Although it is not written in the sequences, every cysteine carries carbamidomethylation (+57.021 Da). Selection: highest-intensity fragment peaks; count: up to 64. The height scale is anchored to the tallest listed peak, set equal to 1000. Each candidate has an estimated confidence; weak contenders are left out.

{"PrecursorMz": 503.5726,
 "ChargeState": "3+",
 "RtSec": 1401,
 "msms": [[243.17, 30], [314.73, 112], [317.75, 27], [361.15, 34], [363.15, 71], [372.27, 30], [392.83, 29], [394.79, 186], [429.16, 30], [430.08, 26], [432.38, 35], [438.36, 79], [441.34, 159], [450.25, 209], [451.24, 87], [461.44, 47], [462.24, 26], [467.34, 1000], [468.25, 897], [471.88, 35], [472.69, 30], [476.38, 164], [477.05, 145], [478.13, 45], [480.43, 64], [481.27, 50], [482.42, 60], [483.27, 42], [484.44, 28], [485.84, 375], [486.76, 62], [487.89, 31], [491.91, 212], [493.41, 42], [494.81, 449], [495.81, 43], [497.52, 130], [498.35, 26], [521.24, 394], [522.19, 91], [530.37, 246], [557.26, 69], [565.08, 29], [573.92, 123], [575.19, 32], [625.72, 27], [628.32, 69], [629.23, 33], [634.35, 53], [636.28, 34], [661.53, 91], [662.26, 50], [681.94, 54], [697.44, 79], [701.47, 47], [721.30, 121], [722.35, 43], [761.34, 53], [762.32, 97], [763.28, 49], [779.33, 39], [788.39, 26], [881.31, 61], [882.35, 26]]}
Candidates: {"RDGDIACSIASSEK": "confident"}
Modified residues: only the fixed ones; Formula: C59H101N19O25S; Error: +1.5 ppm; Share of listed intensity explained: 46%; Bonds covered: 7 of 13
Fragment assignments:
y3 +SEK: 363.15
y4 +S: 450.25
y5 +A: 521.24
y6 +I: 634.35
y7 +S: 721.30
y7 2+: 361.15
y8 +C: 881.31
y8 2+: 441.34
y9 2+ +A: 477.05
b5: 557.26
b6 +A: 628.32
b6 2+: 314.73
b7 +C: 788.39
b7 2+: 394.79
b9 2+ +SI: 494.81
b10 2+ +A: 530.37
b11 2+ +S: 573.92
b9-H2O 2+: 485.84
precursor-H2O 3+: 497.52
y4 isotope: 451.24
y5 isotope: 522.19
b6 isotope: 629.23
y7 isotope: 722.35
y8 isotope: 882.35

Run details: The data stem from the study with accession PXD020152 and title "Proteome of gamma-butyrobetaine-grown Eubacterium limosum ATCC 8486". Organism(s): Eubacterium limosum. Sample conditions: strain: ATCC 8486; genome: CP019962.1; material: cells; treatment: gamma-butyrobetaine as growth substrate; dose: 50 mM; medium: defined anaerobic low salt medium. Protease used: trypsin. Instrument for these spectra: Orbitrap Fusion. Fragment tolerance: 0.5 m/z.